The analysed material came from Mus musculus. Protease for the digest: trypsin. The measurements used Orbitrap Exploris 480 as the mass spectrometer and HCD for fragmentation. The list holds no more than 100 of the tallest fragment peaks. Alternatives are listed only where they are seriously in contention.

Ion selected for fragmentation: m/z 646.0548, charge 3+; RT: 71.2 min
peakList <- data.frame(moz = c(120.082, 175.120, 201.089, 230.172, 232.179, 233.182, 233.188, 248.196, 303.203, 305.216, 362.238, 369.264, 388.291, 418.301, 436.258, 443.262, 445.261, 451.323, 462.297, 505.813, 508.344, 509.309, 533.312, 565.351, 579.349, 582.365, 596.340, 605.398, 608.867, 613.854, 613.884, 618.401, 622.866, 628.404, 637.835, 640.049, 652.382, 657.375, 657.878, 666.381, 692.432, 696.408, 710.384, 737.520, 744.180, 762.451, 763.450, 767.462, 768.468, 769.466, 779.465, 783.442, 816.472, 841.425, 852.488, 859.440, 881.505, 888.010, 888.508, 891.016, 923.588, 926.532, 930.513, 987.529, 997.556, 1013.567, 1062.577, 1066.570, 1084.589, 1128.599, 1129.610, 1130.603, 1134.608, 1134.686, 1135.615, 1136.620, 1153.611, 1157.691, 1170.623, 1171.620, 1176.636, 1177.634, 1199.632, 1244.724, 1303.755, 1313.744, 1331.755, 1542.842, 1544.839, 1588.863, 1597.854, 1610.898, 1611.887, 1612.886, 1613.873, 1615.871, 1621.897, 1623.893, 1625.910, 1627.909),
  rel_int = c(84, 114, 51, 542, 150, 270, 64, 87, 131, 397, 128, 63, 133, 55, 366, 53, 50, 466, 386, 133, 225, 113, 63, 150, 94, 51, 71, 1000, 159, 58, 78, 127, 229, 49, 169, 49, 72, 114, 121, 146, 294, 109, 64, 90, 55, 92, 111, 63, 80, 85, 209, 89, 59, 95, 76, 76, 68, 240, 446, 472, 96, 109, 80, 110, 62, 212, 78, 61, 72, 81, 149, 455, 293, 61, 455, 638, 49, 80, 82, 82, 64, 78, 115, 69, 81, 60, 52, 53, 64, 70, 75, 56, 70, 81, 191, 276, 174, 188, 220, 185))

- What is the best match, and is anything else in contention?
  (tmtpro)-K(tmtpro)ADSFSSPGK(tmtpro)
P(correct): 0.99
Other possibilities: none

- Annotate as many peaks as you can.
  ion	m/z
y3	605.40
y1	451.32
intact tag	305.22
b3(2+)	462.30
y4	692.43
b6(2+)	622.87
y2	508.34
y7	1013.57
y5	779.47
b7(2+)	666.38
b4(2+)	505.81
y3(2+)	303.20
b7-H2O(2+) 13C	657.88
y9	1199.63
b7-H2O(2+)	657.38
y6	926.53
b3	923.59
b5(2+)	579.35
b1	737.52
imm(F)	120.08
a7	1303.76
y8	1128.60
b5	1157.69
b6	1244.72
b1(2+)	369.26
b7-H2O	1313.74
b6-H2O(2+)	613.85
b7	1331.76
precursor-H2O(3+)	640.05

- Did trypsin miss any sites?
  Uncut after K1; total 1.

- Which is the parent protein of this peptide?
  MKIAA4127 protein (Bltp3a, Q570Z6), residues 508 to 517.